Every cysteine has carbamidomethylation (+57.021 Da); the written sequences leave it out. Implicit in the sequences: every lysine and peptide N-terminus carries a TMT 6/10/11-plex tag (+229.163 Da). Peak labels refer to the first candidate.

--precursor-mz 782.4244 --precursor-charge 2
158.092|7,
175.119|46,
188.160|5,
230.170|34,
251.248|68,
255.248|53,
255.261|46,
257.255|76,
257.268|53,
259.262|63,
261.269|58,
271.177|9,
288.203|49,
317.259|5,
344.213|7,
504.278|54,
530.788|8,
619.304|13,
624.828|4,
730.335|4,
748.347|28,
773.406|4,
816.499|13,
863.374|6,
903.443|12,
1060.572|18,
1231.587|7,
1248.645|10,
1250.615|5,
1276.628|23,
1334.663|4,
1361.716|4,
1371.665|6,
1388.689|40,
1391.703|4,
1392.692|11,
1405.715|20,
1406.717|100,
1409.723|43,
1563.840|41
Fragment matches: y1-NH3 (158.09), y1 (175.12), intact tag (230.17), y2-NH3 (271.18), y2 (288.20), b1 (344.21), y4 (504.28), b5++ (530.79), y5 (619.30), y6-H2O (730.34), y6 (748.35), b3 (816.50), y7 (863.37), b5 (1060.57), parent (1563.84)
Top candidate: NKDEDSELR
Confidence: firm, 99%
Modifications: only the fixed ones
Monoisotopic mass: 1562.8306 Da
Error: +2.3 ppm
Intensity explained: 32%
Cleavages seen: 7 of 8
Neutral mass: 1562.834 Da

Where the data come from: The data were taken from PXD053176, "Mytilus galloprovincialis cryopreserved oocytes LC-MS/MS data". Sample species: Mytilus galloprovincialis. enzyme=trypsin. Run on LTQ Orbitrap Elite.